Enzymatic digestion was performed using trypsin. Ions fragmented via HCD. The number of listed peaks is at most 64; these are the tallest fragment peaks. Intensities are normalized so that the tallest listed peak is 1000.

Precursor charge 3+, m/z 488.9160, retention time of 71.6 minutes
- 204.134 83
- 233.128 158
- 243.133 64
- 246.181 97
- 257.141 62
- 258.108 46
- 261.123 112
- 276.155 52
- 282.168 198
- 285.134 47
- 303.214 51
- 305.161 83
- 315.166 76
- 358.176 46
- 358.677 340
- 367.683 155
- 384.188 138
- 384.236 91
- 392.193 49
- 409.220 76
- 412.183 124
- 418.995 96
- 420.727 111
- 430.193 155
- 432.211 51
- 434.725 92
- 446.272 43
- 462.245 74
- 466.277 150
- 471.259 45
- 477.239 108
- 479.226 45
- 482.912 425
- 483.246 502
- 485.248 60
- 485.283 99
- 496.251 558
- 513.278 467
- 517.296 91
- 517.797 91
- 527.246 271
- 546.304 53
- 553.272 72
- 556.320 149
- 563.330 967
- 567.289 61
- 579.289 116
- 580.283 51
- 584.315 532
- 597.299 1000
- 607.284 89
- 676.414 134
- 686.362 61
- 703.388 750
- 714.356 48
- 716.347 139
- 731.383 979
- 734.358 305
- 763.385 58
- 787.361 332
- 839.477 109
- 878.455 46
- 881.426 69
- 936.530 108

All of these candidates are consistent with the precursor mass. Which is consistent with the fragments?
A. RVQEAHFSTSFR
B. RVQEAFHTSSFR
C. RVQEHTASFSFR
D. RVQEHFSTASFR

Which one? B, RVQEAFHTSSFR.

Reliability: confident
Peak labels:
  257.141 b4 2+
  258.108 internal-QE
  285.134 internal-FH
  305.161 y2-NH3
  358.677 y6-H2O 2+
  367.683 y6 2+
  384.236 b3
  392.193 y3-NH3
  409.220 y3
  432.211 y7-H2O 2+
  434.725 b7 2+
  479.226 y4-NH3
  482.912 parent-H2O 3+
  483.246 parent-H2O 3+ M+1
  485.248 b8 2+
  485.283 a4
  496.251 y4
  513.278 b4
  556.320 a5
  567.289 b5-NH3
  579.289 y5-H2O
  584.315 b5
  597.299 y5
  703.388 a6
  714.356 b6-NH3
  716.347 y6-H2O
  731.383 b6
  734.358 y6
  881.426 y7
Probable second peptide in the scan: KADDPPYLPYKR (3+, m/z 488.26): y2 303.214, b3 315.166, b4 430.193, y3 466.277, b5 527.246, y4 563.330, y5 676.414, b7 787.361, y6 839.477, y7 936.530